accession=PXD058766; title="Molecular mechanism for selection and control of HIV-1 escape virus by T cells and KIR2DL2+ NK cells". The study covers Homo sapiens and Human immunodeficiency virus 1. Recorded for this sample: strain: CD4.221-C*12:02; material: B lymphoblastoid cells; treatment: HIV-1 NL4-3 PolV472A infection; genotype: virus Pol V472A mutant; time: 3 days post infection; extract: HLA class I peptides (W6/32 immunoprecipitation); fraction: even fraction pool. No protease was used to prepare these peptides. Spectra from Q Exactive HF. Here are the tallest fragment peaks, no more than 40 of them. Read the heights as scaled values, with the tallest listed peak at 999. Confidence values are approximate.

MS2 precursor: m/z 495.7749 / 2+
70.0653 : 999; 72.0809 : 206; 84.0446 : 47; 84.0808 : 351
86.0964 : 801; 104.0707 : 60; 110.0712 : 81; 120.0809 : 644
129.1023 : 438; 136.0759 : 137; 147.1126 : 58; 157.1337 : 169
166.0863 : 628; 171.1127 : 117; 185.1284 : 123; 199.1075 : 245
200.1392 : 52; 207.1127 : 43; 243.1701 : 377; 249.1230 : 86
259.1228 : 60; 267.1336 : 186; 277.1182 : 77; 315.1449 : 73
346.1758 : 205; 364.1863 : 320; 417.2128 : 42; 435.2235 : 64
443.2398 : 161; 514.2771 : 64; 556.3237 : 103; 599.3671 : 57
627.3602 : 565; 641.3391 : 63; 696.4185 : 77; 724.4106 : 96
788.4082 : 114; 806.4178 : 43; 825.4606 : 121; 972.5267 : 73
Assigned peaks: 166.0863 = y1, 267.1336 = y2, 364.1863 = y3, 435.2235 = y4, 806.4178 = y7, 185.1284 = b2, 556.3237 = b5, 627.3602 = b6, 724.4106 = b7, 825.4606 = b8, 249.1230 = y2-H2O, 346.1758 = y3-H2O, 417.2128 = y4-H2O, 788.4082 = y7-H2O, 157.1337 = a2, 599.3671 = a6, 696.4185 = a7, 171.1127 = internal PT-CO, 199.1075 = internal PT, 200.1392 = internal AK, 315.1449 = internal GWA, 443.2398 = internal AKGW, 70.0653 = imm P, 84.0808 = imm K-NH3, 86.0964 = imm L/I, 120.0809 = imm F
Likeliest peptide: LAKGWAPTF
Certainty: confident
PTMs: none
Calculated mass: 989.5335 Da
Precursor error: +1.8 ppm
Cleavages seen: 5 of 8
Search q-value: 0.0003
From protein: Solute carrier family 25 member 3 (SLC25A3, Q00325)
Location: 119-127
Protein's organism: Homo sapiens
Order not fixed by the main ion series: L1-A2, K3-W5